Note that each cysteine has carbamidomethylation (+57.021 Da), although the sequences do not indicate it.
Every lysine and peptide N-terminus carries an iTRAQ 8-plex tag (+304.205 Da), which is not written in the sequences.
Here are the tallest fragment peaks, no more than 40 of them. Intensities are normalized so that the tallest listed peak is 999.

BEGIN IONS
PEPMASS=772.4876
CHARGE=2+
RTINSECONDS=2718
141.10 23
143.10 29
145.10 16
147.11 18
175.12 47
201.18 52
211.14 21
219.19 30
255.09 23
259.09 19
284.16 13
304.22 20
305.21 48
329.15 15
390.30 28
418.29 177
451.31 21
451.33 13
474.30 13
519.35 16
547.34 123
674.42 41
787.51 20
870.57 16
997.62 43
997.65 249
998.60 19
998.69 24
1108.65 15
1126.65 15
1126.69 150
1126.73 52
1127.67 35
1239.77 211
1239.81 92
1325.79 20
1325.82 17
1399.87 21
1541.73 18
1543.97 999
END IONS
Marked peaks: 175.12 y1, 390.30 a1, 418.29 b1, 474.30 y4, 519.35 a2, 547.34 b2, 674.42 y6, 787.51 y7, 870.57 b5, 997.65 y9, 1108.65 y10-18, 1126.69 y10, 1543.97 parent
Match: IEPLISLTVVR
Confidence: very high
Alternatives: none close
Modified residues: only the fixed ones
Chemical formula: C64[13C]7H126N17[15N]O19
Theoretical neutral mass: 1542.9652 Da
Precursor mass error: -2.9 ppm
Share of listed intensity explained: 67%
Cleavages seen: 6 of 10
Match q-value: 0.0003
Measured neutral mass: 1542.961 Da
Order not shown by the fragments: P3-L4, S6-L7, T8-V10

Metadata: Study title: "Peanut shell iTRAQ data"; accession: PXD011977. Organism: Arachis hypogaea. The sample: run type: fraction series; material: shell; extract: high-pH reversed-phase peptide fraction; itraq channels: mixed treatment conditions. The proteins underwent trypsin digestion. The data come from TripleTOF 5600.